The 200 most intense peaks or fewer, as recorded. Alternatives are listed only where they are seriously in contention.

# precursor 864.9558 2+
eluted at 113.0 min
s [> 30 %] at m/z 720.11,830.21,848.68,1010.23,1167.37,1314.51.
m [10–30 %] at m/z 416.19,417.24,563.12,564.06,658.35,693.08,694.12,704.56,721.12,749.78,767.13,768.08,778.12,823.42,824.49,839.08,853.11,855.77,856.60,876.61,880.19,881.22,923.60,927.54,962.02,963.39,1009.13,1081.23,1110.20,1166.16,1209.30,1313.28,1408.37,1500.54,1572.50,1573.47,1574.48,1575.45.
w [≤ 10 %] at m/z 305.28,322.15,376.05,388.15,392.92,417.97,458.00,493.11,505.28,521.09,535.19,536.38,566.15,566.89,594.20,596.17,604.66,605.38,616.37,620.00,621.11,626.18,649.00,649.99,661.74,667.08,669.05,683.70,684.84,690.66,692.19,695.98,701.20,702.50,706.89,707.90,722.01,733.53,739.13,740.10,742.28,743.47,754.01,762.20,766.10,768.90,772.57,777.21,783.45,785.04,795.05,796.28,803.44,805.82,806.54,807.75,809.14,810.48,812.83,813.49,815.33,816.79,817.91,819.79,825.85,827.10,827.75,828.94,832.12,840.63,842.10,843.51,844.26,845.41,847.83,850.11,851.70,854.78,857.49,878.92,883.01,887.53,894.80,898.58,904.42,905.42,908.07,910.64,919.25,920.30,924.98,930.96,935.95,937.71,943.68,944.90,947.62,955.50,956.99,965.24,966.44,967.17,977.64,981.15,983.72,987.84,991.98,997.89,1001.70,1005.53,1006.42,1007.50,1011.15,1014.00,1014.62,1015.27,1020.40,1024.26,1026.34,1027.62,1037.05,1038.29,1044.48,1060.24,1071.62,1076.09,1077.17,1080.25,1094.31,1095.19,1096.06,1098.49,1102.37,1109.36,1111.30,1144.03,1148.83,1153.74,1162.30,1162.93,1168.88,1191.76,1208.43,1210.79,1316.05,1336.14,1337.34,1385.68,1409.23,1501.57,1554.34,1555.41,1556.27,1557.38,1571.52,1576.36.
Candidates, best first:
1. [TMT6plex]-WFGFLEAQQAFR (99%)
Chemical formula: C81[13C]4H118N19[15N]O19; Monoisotopic mass: 1727.8987 Da; Precursor error: -0.9 ppm; Matched intensity: 14%; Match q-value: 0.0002; Species: Mus musculus; Observed mass: 1727.897 Da; Residues the ladder does not order: A10-R12
Annotated peaks: 392.92 y3, 521.09 y4, 720.11 y6, 962.02 y8, 1109.36 y9, 1166.16 y10, 1313.28 y11, 563.12 b2, 620.00 b3, 767.13 b4, 880.19 b5, 1009.13 b6, 1080.25 b7, 1208.43 b8, 388.15 a1, 739.13 a4, 416.19 b1 or y7-H2O++, 855.77 precursor-H2O++

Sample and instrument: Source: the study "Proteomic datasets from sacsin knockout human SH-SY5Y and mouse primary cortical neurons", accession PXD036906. Species sampled: Mus musculus. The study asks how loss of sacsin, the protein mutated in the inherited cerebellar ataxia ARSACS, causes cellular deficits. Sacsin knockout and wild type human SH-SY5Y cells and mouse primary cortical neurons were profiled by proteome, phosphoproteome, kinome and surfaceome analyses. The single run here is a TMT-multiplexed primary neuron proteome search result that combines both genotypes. For digestion, trypsin was used. MS/MS fragmentation: CID. Fragment masses are of low resolution, good to about 0.5 m/z.